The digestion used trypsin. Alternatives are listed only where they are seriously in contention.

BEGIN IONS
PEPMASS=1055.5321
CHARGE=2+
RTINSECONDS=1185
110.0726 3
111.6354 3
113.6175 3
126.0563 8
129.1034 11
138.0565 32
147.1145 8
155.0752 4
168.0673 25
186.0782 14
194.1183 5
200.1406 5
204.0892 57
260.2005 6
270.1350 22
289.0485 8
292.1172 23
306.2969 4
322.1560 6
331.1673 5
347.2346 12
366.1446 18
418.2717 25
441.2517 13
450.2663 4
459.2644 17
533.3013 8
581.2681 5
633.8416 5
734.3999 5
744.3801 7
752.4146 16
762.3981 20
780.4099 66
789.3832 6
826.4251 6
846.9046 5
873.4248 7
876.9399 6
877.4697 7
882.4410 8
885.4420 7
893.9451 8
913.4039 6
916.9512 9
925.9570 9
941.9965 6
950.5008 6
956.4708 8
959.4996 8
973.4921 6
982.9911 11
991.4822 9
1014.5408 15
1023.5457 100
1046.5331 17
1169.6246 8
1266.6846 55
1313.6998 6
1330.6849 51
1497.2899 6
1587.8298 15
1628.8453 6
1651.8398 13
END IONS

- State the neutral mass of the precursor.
  M = (m/z − 1.00728) × 2 = 2109.050 Da.

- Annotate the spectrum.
  * 1023.5457 = parent-CH4SO^2
* 780.4099 = b(8)
* 1266.6846 = y(12)-CH4SO
* 1330.6849 = y(12)
* 418.2717 = y(4)
* 762.3981 = b(8)-H2O
* 1046.5331 = parent-H2O^2
* 459.2644 = b(5)
* 752.4146 = a(8)
* 1587.8298 = y(15)-CH4SO
* 441.2517 = b(5)-H2O
* 1651.8398 = y(15)
* 347.2346 = y(3)
* 129.1034 = y(1)-H2O
* 982.9911 = y(19)-NH3^2
* 991.4822 = y(19)^2
* 925.9570 = b(18)^2
* 916.9512 = b(18)-H2O^2
* 1169.6246 = y(11)-CH4SO
* 533.3013 = y(5)
* 147.1145 = y(1)
* 959.4996 = y(19)-CH4SO^2
* 882.4410 = b(17)^2
* 877.4697 = b(9)
* 873.4248 = b(17)-H2O^2
* 322.1560 = PSH internal
* 789.3832 = b(15)^2
* 1313.6998 = b(13)-H2O
* 973.4921 = b(19)-H2O^2
* 260.2005 = y(2)
* 826.4251 = y(15)^2
* 876.9399 = y(16)^2
* 846.9046 = b(16)^2
* 200.1406 = b(2)
* 331.1673 = ASAT internal
* 110.0726 = imm H

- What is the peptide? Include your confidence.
  KASATPSHPPTQQM[+15.9949]VDASIK - 0.99

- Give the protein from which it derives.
  Histone H1 (His1, P02255), residues 39 to 58 (other genes whose proteins hold it: 4).

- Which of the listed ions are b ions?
  b2, b5, b8, b9, b15, b16, b17 and b18.